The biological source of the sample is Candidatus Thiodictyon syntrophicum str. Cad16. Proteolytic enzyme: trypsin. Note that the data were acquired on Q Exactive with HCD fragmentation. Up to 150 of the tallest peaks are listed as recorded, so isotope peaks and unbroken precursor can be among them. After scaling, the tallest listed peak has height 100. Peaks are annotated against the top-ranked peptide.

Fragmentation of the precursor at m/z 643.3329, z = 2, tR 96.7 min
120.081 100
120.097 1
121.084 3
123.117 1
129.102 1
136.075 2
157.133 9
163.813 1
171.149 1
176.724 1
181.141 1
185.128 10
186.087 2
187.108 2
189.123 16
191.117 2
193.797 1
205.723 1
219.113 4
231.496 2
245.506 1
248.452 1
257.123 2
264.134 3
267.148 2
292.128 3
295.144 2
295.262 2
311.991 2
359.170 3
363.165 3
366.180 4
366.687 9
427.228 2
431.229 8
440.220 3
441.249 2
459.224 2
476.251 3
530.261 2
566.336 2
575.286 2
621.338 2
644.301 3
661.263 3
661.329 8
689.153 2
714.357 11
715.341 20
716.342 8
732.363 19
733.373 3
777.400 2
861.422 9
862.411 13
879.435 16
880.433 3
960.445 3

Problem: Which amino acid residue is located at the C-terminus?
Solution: Glycine (G).

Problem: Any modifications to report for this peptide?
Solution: None.

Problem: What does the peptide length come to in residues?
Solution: 12 residues long.

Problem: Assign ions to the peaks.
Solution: 189.123 [y2 +LG], 292.128 [b2 +QY], 363.165 [b3 +A], 476.251 [b4 +I], 661.329 [b6 +AN], 732.363 [b7 +A], 879.435 [b8 +F], 459.224 [b4-NH3], 530.261 [b5-NH3], 714.357 [b7-H2O], 715.341 [b7-NH3], 861.422 [b8-H2O], 862.411 [b8-NH3], 264.134 [a2], 157.133 [int(AI-CO)], 185.128 [int(AI)], 186.087 [int(AN)], 191.117 [int(AF-CO)], 219.113 [int(AF)], 257.123 [int(ANA)], 267.148 [int(FF-CO)], 295.144 [int(FF)], 366.180 [int(AFF)], 120.081 [Imm-F], 136.075 [Imm-Y], 121.084 [Imm-F M+1], 716.342 [b7-NH3 M+1], 733.373 [b7 M+1], 880.433 [b8 M+1]

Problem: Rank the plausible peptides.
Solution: QYAIANAFFALG
How sure: 0.99

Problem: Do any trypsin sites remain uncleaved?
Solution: No missed sites.

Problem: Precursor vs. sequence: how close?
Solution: The calculated m/z comes out at 643.3324, for an error of +0.8 ppm.

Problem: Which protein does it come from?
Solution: Uncharacterized protein (THSYN_28130, A0A2K8UFV0), residues 142 to 153.

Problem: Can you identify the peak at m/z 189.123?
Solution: m/z 189.123 is identified as y2, representing the last 2 residues (LG), charge 1+.